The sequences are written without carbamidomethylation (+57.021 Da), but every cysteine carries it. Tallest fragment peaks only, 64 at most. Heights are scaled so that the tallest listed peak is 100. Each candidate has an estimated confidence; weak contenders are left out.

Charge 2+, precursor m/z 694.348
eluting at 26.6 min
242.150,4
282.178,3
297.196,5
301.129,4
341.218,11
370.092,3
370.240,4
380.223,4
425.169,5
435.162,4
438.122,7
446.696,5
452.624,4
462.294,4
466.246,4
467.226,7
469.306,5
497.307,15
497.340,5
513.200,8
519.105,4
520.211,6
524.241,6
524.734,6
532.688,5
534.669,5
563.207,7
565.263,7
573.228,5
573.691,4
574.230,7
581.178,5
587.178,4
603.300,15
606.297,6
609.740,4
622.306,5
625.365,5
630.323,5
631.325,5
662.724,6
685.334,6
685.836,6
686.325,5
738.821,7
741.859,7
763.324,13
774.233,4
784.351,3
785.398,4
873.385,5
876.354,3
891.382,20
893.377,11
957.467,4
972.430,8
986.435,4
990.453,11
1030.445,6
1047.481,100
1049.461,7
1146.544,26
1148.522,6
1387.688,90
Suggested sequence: GALVGVQCHYQR
ID confidence: 0.99
Modified residues: only the fixed ones
Chemical formula: C59H94N20O17S
Backbone bonds with an ion: 8 of 11
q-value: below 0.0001
Peak identities:
- y8, 1047.481
- p, 1387.688
- y9, 1146.544
- y6, 891.382
- y4, 603.300
- b6, 497.307
- y5, 763.324
- b4, 341.218
- y7, 990.453
- y9-NH3(2+), 565.263
- y8(2+), 524.241
- p-H2O(2+), 685.334
- p-NH3(2+), 685.836
- y8-NH3, 1030.445
- b7, 625.365
- y10(2+), 630.323
- b3, 242.150
- y3, 466.246
- b8, 785.398
- HY internal, 301.129
- b5-H2O, 380.223

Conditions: The study characterises the proteome of rainbow trout coelomic fluid and looks for proteins that explain why salmonid eggs stay viable after ovulation. Coelomic fluid from three salmonid species was compared with ovarian fluid from non-salmonid fishes. Rainbow trout coelomic fluid was also fractionated by gel filtration and anion exchange, and the fractions that preserved egg viability were analysed. Proteolysis was carried out with trypsin. Acquired on timsTOF Pro.